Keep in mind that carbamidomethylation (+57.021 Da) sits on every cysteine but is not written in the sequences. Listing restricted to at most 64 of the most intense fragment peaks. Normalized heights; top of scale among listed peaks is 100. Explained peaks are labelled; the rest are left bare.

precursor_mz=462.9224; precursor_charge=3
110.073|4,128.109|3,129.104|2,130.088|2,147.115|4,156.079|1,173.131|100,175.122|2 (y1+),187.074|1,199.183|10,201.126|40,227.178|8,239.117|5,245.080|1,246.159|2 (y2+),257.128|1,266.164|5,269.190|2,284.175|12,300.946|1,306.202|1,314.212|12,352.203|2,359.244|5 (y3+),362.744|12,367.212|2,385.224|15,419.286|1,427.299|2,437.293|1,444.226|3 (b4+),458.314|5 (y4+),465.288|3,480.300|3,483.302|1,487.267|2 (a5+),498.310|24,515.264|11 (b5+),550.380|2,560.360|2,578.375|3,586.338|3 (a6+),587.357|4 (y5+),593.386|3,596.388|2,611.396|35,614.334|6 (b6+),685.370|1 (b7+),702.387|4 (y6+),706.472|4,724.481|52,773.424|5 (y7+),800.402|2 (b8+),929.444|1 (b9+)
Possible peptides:
1) RSEAAVADEVLAR | highly likely, 90%
Mods: none; Theoretical neutral mass: 1385.7263 Da; Mass error: +13.7 ppm; Backbone bonds with an ion: 9 of 12; Protein: Amino acid ABC transporter substrate-binding protein (RAK27_16340, A0AAW9JXA4)
Probably mixed in: SIILITHK (2+, m/z 462.80): y1+ 147.115, b2+ 201.126, y2+ 284.175, b3+ 314.212, y3+ 385.224, b4+ 427.299, y4+ 498.310, y5+ 611.396, y6+ 724.481

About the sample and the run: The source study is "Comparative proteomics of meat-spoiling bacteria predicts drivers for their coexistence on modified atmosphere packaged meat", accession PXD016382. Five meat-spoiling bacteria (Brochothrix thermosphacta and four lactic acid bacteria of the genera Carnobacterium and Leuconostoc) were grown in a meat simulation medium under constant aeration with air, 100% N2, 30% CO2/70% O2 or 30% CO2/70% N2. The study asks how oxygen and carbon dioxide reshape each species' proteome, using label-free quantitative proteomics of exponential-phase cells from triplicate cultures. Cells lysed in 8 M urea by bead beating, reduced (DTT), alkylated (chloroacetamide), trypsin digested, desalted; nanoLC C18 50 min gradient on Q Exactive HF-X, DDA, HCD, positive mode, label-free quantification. Recorded for this sample: material: bacterial cells; medium: meat simulation medium; time: exponential growth phase. Protein digestion was performed with trypsin. The fragmentation method was HCD, and the measurements were made on Q Exactive HF-X.